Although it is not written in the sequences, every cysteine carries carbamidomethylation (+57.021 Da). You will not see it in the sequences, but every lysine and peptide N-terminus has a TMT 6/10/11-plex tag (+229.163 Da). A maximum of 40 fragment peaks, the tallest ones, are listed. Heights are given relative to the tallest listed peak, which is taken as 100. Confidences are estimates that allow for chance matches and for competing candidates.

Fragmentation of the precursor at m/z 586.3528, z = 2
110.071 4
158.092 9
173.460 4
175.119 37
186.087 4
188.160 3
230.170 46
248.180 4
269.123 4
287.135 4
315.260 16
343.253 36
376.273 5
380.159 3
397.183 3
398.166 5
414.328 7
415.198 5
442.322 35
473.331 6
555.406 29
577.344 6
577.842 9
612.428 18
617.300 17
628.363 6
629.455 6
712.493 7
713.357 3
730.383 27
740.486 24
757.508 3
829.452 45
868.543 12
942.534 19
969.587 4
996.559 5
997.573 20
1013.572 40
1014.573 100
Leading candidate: LVLGQQER
Posterior probability: 99%
Other candidates: none
Mods: only the fixed ones | Error: -1.1 ppm | Backbone bonds with an ion: 7 of 7 | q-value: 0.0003 | Neutral mass: 1170.691 Da
Peak assignments: 230.170 [cleaved tag] | 829.452 [y7] | 175.119 [y1] | 343.253 [b1] | 442.322 [b2] | 555.406 [b3] | 730.383 [y6] | 740.486 [b5] | 612.428 [b4] | 617.300 [y5] | 315.260 [a1] | 868.543 [b6] | 577.842 [precursor-NH3++] | 158.092 [y1-NH3] | 414.328 [a2] | 712.493 [a5] | 577.344 [precursor-H2O++] | 186.087 [internal GQ] | 287.135 [y2-NH3] | 713.357 [y6-NH3]

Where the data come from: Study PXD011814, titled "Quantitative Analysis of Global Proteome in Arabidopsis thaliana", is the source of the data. Derived from Arabidopsis thaliana. Digestion was done with trypsin. Note that the data were acquired on Q Exactive with HCD fragmentation.